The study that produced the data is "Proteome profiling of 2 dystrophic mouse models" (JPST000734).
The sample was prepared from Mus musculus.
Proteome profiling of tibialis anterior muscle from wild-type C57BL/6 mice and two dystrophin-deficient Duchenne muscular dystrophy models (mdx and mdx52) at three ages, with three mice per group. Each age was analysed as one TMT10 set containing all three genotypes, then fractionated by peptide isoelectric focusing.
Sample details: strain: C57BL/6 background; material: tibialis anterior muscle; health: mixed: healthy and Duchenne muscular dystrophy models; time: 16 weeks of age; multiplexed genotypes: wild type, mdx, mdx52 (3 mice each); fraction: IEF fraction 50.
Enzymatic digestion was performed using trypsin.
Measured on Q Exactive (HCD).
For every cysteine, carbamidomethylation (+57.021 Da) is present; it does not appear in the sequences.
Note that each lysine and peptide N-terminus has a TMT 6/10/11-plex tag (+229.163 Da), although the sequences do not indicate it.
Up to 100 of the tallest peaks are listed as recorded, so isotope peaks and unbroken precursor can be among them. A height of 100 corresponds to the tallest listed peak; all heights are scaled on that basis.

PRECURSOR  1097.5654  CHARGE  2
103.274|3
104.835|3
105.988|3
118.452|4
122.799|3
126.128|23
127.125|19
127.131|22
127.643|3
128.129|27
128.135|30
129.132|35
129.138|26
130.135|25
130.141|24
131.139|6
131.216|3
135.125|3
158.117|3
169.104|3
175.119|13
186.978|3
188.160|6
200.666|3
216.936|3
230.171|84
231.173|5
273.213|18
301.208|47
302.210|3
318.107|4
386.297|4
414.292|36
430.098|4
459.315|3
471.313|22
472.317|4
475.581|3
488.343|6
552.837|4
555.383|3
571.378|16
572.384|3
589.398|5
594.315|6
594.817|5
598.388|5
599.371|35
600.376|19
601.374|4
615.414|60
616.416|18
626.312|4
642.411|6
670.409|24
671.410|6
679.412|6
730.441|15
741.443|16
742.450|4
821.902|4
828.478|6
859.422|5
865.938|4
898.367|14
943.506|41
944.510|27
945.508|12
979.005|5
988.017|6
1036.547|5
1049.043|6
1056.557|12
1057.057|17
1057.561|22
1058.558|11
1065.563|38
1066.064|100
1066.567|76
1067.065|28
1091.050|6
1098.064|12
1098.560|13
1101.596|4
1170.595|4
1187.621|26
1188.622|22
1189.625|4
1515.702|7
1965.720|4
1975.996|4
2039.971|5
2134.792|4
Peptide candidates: {"ALGQAASDSSGPEDM(ox)KR": "99%"}
PTMs: oxidation on M15
Calculated monoisotopic mass: 2193.1101 Da
Mass error: +2.8 ppm
Explained intensity: 67%
Cleavages seen: 10 of 16
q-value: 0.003
From protein: BOS complex subunit NOMO1 (Nomo1, Q6GQT9)
Location: 1188-1204
Protein's organism: Mus musculus
Measured neutral mass: 2193.116 Da
Order taken from the database: S9-D14, M15-K16
Explained peaks:
126.128 → tag reporter
127.125 → tag reporter
127.131 → tag reporter
128.129 → tag reporter
128.135 → tag reporter
129.132 → tag reporter
129.138 → tag reporter
130.135 → tag reporter
130.141 → tag reporter
131.139 → tag reporter
175.119 → y1+
230.171 → whole tag
231.173 → whole tag 13C
273.213 → a1+
301.208 → b1+
302.210 → b1+ 13C
386.297 → a2+
414.292 → b2+
471.313 → b3+
472.317 → b3+ 13C
571.378 → a4+
572.384 → a4+ 13C
594.315 → y9-CH4SO++
594.817 → y9-CH4SO++ 13C
599.371 → b4+
600.376 → b4+ 13C
601.374 → b4+ 13C2
615.414 → y3-CH4SO+
616.416 → y3-CH4SO+ 13C
626.312 → y9++
642.411 → a5+
670.409 → b5+
671.410 → b5+ 13C
679.412 → y3+
730.441 → y4-CH4SO+
741.443 → b6+
742.450 → b6+ 13C
828.478 → b7+
943.506 → b8+
944.510 → b8+ 13C
945.508 → b8+ 13C2
1065.563 → parent-CH4SO++
1187.621 → y9-CH4SO+
1188.622 → y9-CH4SO+ 13C
1189.625 → y9-CH4SO+ 13C2
1515.702 → b14+